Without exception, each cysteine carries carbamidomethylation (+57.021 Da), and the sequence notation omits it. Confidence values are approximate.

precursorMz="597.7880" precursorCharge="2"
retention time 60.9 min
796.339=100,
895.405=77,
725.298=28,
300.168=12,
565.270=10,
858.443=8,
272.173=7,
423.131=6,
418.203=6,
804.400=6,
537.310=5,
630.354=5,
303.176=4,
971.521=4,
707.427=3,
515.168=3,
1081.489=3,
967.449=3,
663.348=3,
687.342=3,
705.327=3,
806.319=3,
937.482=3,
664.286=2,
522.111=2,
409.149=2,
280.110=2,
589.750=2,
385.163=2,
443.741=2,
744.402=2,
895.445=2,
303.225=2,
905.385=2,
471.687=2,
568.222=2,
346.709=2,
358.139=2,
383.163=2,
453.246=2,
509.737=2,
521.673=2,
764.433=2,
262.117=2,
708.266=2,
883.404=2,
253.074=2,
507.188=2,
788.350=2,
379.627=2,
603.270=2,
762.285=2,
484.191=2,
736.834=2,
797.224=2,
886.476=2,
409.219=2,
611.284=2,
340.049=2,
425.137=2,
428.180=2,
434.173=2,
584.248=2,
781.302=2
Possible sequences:
* LWVACFDAGR: confident, 99%
Formula: C54H79N15O14S
Bonds covered: 7 of 9
Neutral mass: 1193.561 Da
Order taken from the database: A8-R10
Interpreted peaks: 796.339: y7, 895.405: y8, 725.298: y6, 300.168: b2, 565.270: y5, 272.173: a2, 423.131: int(CFD), 418.203: y4, 303.176: y3, 1081.489: y9, 708.266: y6-NH3

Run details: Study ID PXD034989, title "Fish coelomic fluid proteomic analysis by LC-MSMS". Proteolysis: trypsin. Acquisition was done on timsTOF Pro.